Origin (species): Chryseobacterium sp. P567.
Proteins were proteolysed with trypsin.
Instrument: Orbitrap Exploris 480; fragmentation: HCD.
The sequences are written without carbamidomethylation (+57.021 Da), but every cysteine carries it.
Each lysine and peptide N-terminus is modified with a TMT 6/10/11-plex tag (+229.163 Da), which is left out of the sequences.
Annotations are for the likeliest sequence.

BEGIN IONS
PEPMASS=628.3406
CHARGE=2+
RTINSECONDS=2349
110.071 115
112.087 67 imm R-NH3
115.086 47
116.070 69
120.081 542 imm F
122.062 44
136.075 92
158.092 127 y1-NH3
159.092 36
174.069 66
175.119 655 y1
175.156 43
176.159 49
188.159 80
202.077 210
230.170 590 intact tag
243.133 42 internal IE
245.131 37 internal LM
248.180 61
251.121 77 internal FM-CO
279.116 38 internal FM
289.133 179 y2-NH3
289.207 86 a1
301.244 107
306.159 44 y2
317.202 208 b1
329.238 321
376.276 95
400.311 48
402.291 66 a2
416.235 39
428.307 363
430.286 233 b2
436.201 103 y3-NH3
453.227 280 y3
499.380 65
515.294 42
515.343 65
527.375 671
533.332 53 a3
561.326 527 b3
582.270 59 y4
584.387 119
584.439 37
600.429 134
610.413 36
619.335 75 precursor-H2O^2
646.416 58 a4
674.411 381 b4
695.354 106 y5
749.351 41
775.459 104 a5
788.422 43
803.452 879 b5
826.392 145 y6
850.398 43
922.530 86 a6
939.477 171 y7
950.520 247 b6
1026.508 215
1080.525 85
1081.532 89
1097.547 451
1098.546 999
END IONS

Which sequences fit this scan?
SLMIEFMR
Probability: 0.99

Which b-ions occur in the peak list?
b1, b2, b3, b4, b5 and b6.

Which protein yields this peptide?
Lysophospholipid acyltransferase family protein (EG352_09360, A0A1Z3W3I6, Chryseobacterium indologenes), residues 486 to 493 (other genes whose proteins hold it: 5).

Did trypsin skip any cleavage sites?
No, none.

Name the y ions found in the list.
y1, y2, y3, y4, y5, y6 and y7.